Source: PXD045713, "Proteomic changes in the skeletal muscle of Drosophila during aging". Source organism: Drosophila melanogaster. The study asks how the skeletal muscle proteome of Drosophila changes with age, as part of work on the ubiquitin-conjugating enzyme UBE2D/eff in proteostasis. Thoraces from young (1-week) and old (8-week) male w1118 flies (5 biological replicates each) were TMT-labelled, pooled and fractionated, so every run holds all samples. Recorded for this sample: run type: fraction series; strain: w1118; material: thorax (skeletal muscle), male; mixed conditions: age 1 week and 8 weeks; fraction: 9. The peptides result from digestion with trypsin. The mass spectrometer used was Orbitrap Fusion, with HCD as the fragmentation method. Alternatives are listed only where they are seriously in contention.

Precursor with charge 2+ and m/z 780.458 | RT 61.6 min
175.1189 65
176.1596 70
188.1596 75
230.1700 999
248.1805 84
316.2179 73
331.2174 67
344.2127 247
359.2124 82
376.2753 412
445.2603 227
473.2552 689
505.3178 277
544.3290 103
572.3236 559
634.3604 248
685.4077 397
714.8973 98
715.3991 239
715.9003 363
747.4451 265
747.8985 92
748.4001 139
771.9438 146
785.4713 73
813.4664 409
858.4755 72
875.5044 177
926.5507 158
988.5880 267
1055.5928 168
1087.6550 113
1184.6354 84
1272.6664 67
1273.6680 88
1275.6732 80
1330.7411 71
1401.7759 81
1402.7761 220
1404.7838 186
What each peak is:
  376.2753 y1 +K[TMT6plex]
  505.3178 y2 +E
  634.3604 y3 +E
  747.4451 y4 +L
  875.5044 y5 +Q
  988.5880 y6 +L
  1087.6550 y7 +V
  544.3290 y7++
  344.2127 b1 +[TMT6plex]-N
  473.2552 b2 +E
  572.3236 b3 +V
  685.4077 b4 +L
  813.4664 b5 +Q
  926.5507 b6 +L
  1055.5928 b7 +E
  1184.6354 b8 +E
  858.4755 y5-NH3
  316.2179 a1
  445.2603 a2
  785.4713 a5
  771.9438 p-NH3++
  230.1700 intact tag
Putative peptide: [TMT6plex]-NEVLQLEEK[TMT6plex] (very strong)
Modified residues: a TMT 6/10/11-plex tag on the N-terminus and a TMT 6/10/11-plex tag on K9 | Formula: C63[13C]8H120N14[15N]2O22 | Calculated monoisotopic mass: 1558.8972 Da | Bonds covered: 8 of 8 | From protein: GH08941p (qsm, Q7K3W4) | Protein's organism: Drosophila melanogaster | Residues whose order the peaks leave open: none